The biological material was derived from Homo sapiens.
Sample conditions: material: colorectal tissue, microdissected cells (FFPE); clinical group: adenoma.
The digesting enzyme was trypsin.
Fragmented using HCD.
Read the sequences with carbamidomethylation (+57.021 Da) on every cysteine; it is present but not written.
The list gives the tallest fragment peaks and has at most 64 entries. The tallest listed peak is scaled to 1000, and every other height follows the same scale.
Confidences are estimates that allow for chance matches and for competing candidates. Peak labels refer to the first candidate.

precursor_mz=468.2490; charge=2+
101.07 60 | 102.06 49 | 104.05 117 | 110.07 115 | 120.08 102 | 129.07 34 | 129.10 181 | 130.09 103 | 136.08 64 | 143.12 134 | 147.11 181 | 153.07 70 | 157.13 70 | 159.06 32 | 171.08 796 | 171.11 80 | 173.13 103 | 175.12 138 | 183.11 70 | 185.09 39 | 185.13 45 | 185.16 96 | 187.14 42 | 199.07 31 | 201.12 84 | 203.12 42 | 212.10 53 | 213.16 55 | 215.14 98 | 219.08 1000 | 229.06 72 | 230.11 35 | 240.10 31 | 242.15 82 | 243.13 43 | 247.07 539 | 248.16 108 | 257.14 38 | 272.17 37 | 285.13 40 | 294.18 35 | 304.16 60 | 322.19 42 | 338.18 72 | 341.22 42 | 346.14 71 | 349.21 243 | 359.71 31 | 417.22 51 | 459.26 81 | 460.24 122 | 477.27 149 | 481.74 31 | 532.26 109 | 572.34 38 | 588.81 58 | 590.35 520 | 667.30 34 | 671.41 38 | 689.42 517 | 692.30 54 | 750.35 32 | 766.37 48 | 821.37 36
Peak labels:
101.07	immonium Q
104.05	immonium M
129.10	y1-H2O
130.09	y1-NH3
147.11	y1
185.16	internal-VL-CO
212.10	internal-QT-H2O
213.16	internal-VL
219.08	a2
229.06	b2-H2O
230.11	internal-QT
242.15	internal-LQ
247.07	b2
248.16	y2
341.22	internal-VLQ
346.14	b3
349.21	y3
459.26	y4-H2O
460.24	y4-NH3
477.27	y4
572.34	y5-H2O
590.35	y5
671.41	y6-H2O
689.42	y6
Possible peptides: {"N(deam)MVLQTTK": "99%"}
Theoretical neutral mass: 934.4794 Da
Mass error: +4.4 ppm
Organism: Homo sapiens
Neutral mass: 934.483 Da